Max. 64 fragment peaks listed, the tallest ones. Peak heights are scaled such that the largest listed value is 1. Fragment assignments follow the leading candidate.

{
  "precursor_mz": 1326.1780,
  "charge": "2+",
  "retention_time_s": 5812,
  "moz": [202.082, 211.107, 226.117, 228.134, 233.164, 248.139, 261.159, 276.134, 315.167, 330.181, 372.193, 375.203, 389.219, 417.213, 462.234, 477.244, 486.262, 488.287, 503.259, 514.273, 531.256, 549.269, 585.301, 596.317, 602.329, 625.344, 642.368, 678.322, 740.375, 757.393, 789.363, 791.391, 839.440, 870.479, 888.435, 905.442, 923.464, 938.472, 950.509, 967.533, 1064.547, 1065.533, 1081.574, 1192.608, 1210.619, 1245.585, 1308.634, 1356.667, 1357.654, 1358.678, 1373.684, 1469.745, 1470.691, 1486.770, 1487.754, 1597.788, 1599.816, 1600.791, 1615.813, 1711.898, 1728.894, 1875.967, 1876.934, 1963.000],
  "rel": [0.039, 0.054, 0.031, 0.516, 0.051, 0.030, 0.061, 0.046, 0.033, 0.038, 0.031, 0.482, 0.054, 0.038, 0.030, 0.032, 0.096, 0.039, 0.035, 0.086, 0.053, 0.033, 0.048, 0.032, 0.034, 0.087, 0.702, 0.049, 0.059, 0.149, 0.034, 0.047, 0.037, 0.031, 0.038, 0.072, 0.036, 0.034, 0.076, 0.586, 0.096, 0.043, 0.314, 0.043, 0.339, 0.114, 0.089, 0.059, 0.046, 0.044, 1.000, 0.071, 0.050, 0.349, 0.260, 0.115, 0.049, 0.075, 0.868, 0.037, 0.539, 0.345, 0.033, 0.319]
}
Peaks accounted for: y_2 +NK at 261.159, y_3 +Q at 389.219, y_4 +P at 486.262, y_5 +R at 642.368, y_6 +D at 757.393, y_7 +I at 870.479, y_8 +P at 967.533, y_9 +N at 1081.574, y_10 +E at 1210.619, y_11 +Y at 1373.684, y_12 +I at 1486.770, y_13 +E at 1615.813, y_14 +I at 1728.894, y_15 +F at 1875.967, y_16 +S at 1963.000, b_2 +VQ at 228.134, b_3 +F at 375.203, b_4 +L at 488.287, b_5 +N at 602.329, b_8 +SSF at 923.464, y_3-NH3 at 372.193, y_5-NH3 at 625.344, y_6-NH3 at 740.375, y_8-NH3 at 950.509, y_9-NH3 at 1064.547, y_10-H2O at 1192.608, y_11-NH3 at 1356.667, y_12-NH3 at 1469.745, y_13-H2O at 1597.788, b_2-NH3 at 211.107, b_5-NH3 at 585.301, b_8-H2O at 905.442, b_16-H2O at 1876.934, int. NS at 202.082, int. PQ at 226.117, int. QF-CO at 248.139, int. QF at 276.134, int. LNS at 315.167, int. FLNS at 462.234, int. QFLN at 503.259
Possible identities: {"VQFLNSSFIEIYENPIDRPQNK": "99%"}
Modified residues: none
Precursor error: +0.9 ppm
Explained intensity: 85%
Bonds covered: 19 of 21
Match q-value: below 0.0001
Protein: Uncharacterized protein (g.33659, A0A1B6F030)
Residues: 92-113

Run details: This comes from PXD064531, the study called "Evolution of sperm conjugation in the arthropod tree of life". Proteins were cut into peptides with trypsin. Spectra were acquired on Orbitrap Fusion Lumos.